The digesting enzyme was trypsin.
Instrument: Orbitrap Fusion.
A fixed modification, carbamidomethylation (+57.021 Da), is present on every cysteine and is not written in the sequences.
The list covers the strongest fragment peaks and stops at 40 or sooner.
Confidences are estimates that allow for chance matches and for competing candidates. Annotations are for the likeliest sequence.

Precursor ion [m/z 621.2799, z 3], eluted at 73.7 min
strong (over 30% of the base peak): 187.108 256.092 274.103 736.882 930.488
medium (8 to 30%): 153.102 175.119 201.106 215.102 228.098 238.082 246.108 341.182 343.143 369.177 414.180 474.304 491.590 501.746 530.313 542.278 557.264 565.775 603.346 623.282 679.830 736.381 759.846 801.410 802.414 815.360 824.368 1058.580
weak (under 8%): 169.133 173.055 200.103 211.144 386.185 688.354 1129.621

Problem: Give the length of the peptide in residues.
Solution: Residues: 15.

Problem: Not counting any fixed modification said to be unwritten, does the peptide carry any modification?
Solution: No.

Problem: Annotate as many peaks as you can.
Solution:
- 175.119: y1
- 530.313: y4
- 501.746: y8++
- 565.775: y9++
- 623.282: y10++
- 679.830: y11++
- 759.846: y12++
- 824.368: y13++
- 215.102: b2
- 557.264: y9-NH3++
- 815.360: y13-H2O++
- 187.108: a2

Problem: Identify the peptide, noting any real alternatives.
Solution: DVECLDQGWNDAQRR (prob. 99%)

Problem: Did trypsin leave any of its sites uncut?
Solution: 1 skipped, after R14.

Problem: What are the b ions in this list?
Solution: b2.

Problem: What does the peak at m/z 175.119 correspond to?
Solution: That's y1 at m/z 175.119, in other words the last residue (R), charge 1+.

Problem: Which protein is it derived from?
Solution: Cytochrome c domain-containing protein (SPOA0039, Q5LLJ8, Ruegeria pomeroyi), residues 34 to 48.